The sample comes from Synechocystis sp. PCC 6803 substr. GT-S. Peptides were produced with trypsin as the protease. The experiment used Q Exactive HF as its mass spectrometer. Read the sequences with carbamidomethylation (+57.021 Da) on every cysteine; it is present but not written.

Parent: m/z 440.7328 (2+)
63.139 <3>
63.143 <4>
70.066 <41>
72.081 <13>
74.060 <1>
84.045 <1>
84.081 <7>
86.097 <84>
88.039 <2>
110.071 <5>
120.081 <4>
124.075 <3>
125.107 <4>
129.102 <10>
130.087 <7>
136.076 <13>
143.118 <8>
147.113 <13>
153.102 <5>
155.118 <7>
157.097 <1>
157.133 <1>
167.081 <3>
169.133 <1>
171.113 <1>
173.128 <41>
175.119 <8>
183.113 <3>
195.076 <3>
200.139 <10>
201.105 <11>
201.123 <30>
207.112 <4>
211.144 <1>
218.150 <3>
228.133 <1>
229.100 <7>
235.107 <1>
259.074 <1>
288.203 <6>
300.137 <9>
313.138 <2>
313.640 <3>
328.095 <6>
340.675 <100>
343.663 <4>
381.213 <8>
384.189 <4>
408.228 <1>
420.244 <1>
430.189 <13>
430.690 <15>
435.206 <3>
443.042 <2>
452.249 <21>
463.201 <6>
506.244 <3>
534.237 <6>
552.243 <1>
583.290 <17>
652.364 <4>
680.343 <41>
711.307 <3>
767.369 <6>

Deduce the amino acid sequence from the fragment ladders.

From precursor m/z 440.7328 and charge 2+, the neutral mass comes to 879.451 Da.

The y ions, taken from the C-terminus, build up from water plus a proton (19.018):
y1 147.113: +128.095 = K
y2 218.150: +71.037 = A
y3 381.213: +163.063 = Y
y4 452.249: +71.036 = A
y5 583.290: +131.041 = M
y6 680.343: +97.053 = P
y7 767.369: +87.026 = S
From the final y ion to the whole peptide (MH+): 113.09 = L/I

The peptide in the match is LSPMAYAK, at 879.452 Da by calculation. The steps do not tell L from I, so the letters chosen there are not shown by the ladders.

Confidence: high, 99%
Annotated peaks: {"147.113": "y1", "218.150": "y2", "381.213": "y3", "452.249": "y4", "583.290": "y5", "680.343": "y6", "340.675": "y6^2", "767.369": "y7", "384.189": "y7^2", "201.123": "b2", "129.102": "y1-H2O", "130.087": "y1-NH3", "200.139": "y2-H2O", "183.113": "b2-H2O", "173.128": "a2", "201.105": "int PM-CO", "207.112": "int AY-CO", "229.100": "int PM", "235.107": "int AY", "300.137": "int PMA", "463.201": "int PMAY", "534.237": "int PMAYA", "70.066": "immonium P", "84.081": "immonium K-NH3", "86.097": "immonium L/I", "136.076": "immonium Y"}